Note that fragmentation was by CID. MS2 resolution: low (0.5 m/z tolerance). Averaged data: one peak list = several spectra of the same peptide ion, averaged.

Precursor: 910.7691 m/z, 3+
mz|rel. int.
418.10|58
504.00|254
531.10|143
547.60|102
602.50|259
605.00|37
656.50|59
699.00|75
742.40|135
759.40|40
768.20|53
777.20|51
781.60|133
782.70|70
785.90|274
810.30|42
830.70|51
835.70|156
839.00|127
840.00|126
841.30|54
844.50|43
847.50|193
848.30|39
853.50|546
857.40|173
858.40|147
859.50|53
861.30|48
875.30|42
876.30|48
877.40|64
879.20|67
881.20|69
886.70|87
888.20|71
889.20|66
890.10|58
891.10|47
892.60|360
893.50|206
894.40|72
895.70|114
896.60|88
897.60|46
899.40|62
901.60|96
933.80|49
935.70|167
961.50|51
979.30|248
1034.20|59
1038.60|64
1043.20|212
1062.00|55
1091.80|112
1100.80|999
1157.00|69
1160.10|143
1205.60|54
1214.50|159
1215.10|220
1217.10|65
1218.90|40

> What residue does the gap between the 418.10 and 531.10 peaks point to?
The two peaks differ by 113.00; this matches leucine or isoleucine (L/I), residue mass 113.08.

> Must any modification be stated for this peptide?
Yes: acetylation on the N-terminus.

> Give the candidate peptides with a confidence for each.
(+42.01)-MEDIDQSSLVSSSTDSPPRPPPAFK [confident]

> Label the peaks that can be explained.
b3 418.10
y9^2 504.00
b4 531.10
y10^2 547.60
y6 656.50
y13^2 699.00
y14^2 742.40
y15^2 785.90
y16^2 835.70
y24^3 853.50
b7 861.30
y18^2 935.70
y19^2 979.30
y20^2 1043.20
y21^2 1100.80
y22^2 1157.00
y23^2 1215.10

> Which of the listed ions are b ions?
b3, b4 and b7.

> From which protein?
Reticulon-4 (Rtn4, Q9JK11), residues 1 to 25.

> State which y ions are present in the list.
y6, y9, y10, y13, y14, y15, y16, y18, y19, y20, y21, y22, y23 and y24.